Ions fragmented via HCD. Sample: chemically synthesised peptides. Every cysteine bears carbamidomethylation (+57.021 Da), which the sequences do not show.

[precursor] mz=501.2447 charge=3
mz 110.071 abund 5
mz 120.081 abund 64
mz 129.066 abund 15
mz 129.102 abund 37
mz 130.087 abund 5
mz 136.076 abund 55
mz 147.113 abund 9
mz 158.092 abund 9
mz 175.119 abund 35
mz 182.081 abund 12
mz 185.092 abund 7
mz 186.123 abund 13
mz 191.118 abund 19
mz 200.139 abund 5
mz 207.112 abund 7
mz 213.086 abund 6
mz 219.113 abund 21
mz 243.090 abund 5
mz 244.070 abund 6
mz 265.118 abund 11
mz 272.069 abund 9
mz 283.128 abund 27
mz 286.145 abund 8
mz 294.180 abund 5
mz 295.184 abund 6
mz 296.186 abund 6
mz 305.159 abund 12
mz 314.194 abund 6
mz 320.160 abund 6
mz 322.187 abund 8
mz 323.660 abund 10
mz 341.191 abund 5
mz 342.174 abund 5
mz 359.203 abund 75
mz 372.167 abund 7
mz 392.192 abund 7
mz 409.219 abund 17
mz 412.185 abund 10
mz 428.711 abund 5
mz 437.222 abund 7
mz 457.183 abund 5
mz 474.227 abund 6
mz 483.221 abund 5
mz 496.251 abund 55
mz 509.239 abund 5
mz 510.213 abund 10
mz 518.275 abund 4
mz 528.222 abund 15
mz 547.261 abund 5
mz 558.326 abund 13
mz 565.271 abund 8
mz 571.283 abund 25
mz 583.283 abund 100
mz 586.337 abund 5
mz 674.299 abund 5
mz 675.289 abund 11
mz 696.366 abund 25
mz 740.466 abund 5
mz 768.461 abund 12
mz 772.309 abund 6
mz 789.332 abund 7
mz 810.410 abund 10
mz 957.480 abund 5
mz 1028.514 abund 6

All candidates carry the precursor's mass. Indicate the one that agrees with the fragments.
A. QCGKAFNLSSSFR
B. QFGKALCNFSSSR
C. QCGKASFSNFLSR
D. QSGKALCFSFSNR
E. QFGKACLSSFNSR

The peptide is QCGKAFNLSSSFR (A). In terms of matched b and y ions, the counts are 10 for A, 2 for B, 3 for C, 1 for D and 2 for E.

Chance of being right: 0.99
Labelled peaks:
583.283 y5
120.081 imm F
496.251 y4
175.119 y1
696.366 y6
219.113 internal AF
191.118 internal AF-28
409.219 y3
528.222 b5-17
186.123 internal GK
305.159 y2-17
675.289 b6-17
810.410 y7
158.092 y1-17
272.069 b2-17
565.271 y5-18
322.187 y2
789.332 b7-17
392.192 y3-17
1028.514 y9
200.139 internal KA
957.480 y8
547.261 b10^2+
457.183 b4-17